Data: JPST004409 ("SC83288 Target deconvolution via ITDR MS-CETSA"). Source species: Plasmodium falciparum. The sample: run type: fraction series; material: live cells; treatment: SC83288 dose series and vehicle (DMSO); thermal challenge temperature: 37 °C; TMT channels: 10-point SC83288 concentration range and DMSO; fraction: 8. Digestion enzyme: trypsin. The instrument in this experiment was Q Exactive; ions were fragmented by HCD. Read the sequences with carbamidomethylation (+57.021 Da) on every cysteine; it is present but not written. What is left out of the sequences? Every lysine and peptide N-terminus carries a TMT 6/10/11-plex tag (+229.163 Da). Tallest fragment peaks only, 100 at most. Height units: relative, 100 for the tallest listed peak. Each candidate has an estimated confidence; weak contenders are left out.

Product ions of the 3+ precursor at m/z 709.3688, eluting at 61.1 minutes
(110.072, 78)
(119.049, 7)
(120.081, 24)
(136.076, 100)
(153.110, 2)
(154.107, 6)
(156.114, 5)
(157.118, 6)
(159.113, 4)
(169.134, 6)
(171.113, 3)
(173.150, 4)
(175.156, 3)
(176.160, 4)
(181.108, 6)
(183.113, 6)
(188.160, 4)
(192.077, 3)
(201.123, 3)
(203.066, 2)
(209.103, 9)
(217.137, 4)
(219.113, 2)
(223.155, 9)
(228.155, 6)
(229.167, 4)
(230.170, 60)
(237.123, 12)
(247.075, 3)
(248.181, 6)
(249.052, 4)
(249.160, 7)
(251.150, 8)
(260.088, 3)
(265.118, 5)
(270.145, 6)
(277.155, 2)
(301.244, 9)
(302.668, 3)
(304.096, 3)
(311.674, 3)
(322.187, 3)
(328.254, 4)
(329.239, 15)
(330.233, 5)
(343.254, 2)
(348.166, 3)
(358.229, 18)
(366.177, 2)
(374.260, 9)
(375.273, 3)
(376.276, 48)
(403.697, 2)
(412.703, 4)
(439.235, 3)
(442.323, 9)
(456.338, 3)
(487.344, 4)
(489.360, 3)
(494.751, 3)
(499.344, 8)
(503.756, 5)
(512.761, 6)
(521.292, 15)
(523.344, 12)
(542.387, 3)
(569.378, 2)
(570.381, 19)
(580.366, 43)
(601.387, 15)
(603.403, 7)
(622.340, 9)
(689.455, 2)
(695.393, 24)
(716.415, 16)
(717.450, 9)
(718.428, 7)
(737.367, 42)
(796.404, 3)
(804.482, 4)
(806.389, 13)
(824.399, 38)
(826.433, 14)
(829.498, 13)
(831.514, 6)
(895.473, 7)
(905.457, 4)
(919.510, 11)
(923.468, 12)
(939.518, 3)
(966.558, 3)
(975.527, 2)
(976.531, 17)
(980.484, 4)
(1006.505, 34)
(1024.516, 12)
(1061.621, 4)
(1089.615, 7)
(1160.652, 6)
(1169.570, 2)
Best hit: QYTDSVTYLMDGFK
Chance of being right: 0.99
Mods: only the fixed ones | Calculated monoisotopic mass: 2125.0807 Da | Precursor error: +1.8 ppm | Share of listed intensity explained: 56% | Bond coverage: 13 of 13 | Protein: Merozoite surface protein 9 (MSP9, Q8I5D2) | Organism: Plasmodium falciparum | Observed mass: 2125.085 Da
Ions assigned:
  376.276 y1
  523.344 y2
  580.366 y3
  695.393 y4
  826.433 y5
  939.518 y6
  358.229 b1
  521.292 b2
  622.340 b3
  737.367 b4
  824.399 b5
  923.468 b6
  1024.516 b7
  806.389 b5-H2O
  905.457 b6-H2O
  1006.505 b7-H2O
  1169.570 b8-H2O
  330.233 a1
  796.404 a5
  895.473 a6
  183.113 int(VT-H2O)
  201.123 int(VT)
  203.066 int(DS)
  237.123 int(YT-CO)
  247.075 int(MD)
  249.160 int(YL-CO)
  265.118 int(YT)
  277.155 int(YL)
  304.096 int(MDG)
  120.081 imm(F)
  136.076 imm(Y)
  230.170 intact tag